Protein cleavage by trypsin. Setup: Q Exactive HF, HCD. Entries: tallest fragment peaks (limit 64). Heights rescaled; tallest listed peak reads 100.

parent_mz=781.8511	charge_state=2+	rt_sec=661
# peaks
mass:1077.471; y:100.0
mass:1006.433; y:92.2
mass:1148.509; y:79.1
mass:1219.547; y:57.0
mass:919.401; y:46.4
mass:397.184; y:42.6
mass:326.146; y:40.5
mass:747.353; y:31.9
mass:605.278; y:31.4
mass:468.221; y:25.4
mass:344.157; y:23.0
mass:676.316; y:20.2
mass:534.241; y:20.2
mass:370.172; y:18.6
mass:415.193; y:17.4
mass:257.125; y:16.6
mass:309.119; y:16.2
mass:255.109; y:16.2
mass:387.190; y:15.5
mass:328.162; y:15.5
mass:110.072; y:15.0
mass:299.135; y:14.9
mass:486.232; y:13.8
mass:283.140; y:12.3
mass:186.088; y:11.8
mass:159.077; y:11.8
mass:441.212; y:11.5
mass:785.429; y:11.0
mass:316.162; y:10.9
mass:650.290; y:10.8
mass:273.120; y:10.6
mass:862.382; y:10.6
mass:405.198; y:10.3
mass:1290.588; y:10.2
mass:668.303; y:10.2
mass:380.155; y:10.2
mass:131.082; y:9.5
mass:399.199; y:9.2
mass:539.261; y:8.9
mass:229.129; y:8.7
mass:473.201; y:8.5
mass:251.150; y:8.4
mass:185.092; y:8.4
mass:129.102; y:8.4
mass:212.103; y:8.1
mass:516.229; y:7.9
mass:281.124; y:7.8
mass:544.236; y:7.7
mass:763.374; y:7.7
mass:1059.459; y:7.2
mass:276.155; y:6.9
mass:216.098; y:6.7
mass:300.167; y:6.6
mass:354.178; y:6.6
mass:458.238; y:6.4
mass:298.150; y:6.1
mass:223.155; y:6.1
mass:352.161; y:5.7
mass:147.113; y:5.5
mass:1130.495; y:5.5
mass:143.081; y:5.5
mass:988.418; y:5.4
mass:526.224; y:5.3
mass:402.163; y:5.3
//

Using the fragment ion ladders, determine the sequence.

A neutral mass of 1561.688 Da follows from the precursor at m/z 781.8511 with charge 2+.

We read the y series from the C-terminus, starting from water plus a proton (19.018):
y1 147.113: +128.095 = K
y2 276.155: +129.042 = E
y3 405.198: +129.043 = E
y4 534.241: +129.043 = E
y5 605.278: +71.037 = A
y6 676.316: +71.038 = A
y7 747.353: +71.037 = A
y8 862.382: +115.029 = D
y9 919.401: +57.019 = G
y10 1006.433: +87.032 = S
y11 1077.471: +71.038 = A
y12 1148.509: +71.038 = A
y13 1219.547: +71.038 = A
y14 1290.588: +71.041 = A
The whole peptide (MH+) lies 272.11 above the last y ion, matching a stretch of undetermined residues

From a start of one proton (1.007), the b ions read from the N-terminal end:
b2 159.077: +158.070 = perhaps A + S, or G + T (order unknown)
b3 216.098: +57.021 = G
b4 273.120: +57.022 = G
b5 344.157: +71.037 = A
b6 415.193: +71.036 = A
b7 486.232: +71.039 = A

Putting the steps together: <gap 158.070>GGAAAASGDAAAEEEK. This is not a full sequence.

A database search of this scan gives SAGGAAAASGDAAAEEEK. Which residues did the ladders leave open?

Gap 158.070 -> SA (158.069)
Its calculated mass is 1561.686 Da, and the precursor gives 1561.688.

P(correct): 0.99
What each peak is: {"129.102": "y_1-18", "131.082": "a_2", "143.081": "AA internal", "147.113": "y_1", "159.077": "b_2", "186.088": "AGG internal", "216.098": "b_3", "255.109": "b_4-18", "257.125": "AGGA internal", "273.120": "b_4", "276.155": "y_2", "316.162": "a_5", "326.146": "b_5-18", "344.157": "b_5", "387.190": "y_3-18", "397.184": "b_6-18", "405.198": "y_3", "415.193": "b_6", "458.238": "a_7", "468.221": "b_7-18", "486.232": "b_7", "516.229": "y_4-18", "534.241": "y_4", "539.261": "b_8-18", "605.278": "y_5", "676.316": "y_6", "747.353": "y_7", "862.382": "y_8", "919.401": "y_9", "988.418": "y_10-18", "1006.433": "y_10", "1059.459": "y_11-18", "1077.471": "y_11", "1130.495": "y_12-18", "1148.509": "y_12", "1219.547": "y_13", "1290.588": "y_14"}